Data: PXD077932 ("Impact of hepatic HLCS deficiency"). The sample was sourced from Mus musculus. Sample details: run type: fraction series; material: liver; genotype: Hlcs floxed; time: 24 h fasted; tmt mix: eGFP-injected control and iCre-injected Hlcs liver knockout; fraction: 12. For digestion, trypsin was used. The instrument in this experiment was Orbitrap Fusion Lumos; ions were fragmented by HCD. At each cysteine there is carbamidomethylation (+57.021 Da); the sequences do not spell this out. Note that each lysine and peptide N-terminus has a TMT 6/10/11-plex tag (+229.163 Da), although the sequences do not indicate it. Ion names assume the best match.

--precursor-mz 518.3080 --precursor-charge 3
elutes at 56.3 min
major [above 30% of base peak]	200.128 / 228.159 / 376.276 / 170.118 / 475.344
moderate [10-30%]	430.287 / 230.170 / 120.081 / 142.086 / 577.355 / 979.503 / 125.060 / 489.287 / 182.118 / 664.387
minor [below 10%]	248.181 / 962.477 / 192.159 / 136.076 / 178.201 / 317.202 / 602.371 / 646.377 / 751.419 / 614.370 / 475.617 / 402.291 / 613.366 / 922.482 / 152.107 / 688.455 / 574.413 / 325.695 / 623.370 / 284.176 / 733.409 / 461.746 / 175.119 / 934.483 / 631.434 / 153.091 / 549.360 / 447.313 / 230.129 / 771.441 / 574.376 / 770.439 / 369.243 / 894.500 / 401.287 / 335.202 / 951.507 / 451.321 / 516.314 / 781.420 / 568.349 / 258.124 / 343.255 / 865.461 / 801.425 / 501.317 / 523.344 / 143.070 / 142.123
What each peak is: 120.081 = F immonium, 230.170 = whole tag, 317.202 = b1, 376.276 = y1, 402.291 = a2, 430.287 = b2, 475.344 = y2, 549.360 = a3, 574.413 = y3, 577.355 = b3, 631.434 = y4, 646.377 = b4-H2O, 664.387 = b4, 688.455 = y5, 733.409 = b5-H2O, 751.419 = b5, 865.461 = b6, 922.482 = b7, 951.507 = a8, 962.477 = b8-NH3, 979.503 = b8
Proposed sequence: SLFSSNGGVVK
P(correct): 0.99
Formula: C64[13C]8H119N15[15N]2O20
Calculated mass: 1551.9026 Da
Intensity explained: 37%
Backbone bonds with an ion: 10 of 10
Neutral mass: 1551.902 Da
Residues the ladder does not order: none